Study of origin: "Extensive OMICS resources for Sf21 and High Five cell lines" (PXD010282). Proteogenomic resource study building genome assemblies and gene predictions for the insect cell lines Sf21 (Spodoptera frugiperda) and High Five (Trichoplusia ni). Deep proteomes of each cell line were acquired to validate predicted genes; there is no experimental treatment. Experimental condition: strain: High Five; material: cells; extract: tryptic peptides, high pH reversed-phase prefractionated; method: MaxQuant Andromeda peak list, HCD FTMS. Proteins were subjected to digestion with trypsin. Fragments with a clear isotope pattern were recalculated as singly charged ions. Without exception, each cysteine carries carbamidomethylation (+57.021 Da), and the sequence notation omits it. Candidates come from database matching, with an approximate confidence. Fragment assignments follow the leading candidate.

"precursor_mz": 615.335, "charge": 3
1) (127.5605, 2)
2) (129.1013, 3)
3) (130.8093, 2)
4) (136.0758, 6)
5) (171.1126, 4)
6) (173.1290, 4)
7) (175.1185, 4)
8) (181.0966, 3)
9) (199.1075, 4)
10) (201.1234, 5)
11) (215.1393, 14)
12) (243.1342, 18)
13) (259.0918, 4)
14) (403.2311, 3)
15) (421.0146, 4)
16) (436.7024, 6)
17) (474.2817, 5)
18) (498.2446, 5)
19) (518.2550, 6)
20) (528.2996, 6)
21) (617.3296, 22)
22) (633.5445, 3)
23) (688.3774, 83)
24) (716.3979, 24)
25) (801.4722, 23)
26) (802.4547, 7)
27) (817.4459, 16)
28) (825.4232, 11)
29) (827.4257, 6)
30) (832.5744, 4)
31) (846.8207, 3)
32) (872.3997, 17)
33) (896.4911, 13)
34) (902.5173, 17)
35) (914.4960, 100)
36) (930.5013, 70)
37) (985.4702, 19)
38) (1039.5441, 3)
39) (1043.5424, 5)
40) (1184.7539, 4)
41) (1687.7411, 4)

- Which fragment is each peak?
  171.1126 int AV, 173.1290 int TV-CO, 175.1185 y1+, 181.0966 int PT-H2O, 199.1075 int PT, 201.1234 int TV, 215.1393 int LE-CO, 243.1342 int LE, 403.2311 y3+, 474.2817 b4+, 518.2550 y4+, 617.3296 y5+, 688.3774 b6+, 716.3979 y6+, 801.4722 b7+, 817.4459 y7+, 896.4911 y8-H2O+, 902.5173 a8+, 914.4960 y8+, 930.5013 b8+, 1043.5424 y9+

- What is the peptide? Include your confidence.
  - RAVFVDLEPTVVDEVR (confidence 0.99)

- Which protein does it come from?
  Tubulin alpha chain (SFRICE_001738, A0A2H1V6C6, Spodoptera frugiperda), residues 72 to 87; the same sequence is also encoded elsewhere (other genes: 3).

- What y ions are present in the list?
  y1, y3, y4, y5, y6, y7, y8 and y9.

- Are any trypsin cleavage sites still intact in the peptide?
  Yes, 1: after R1.

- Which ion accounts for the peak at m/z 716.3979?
  m/z 716.3979 is assigned as y6+, that is, the last 6 residues (VVDEVR), charge 1+.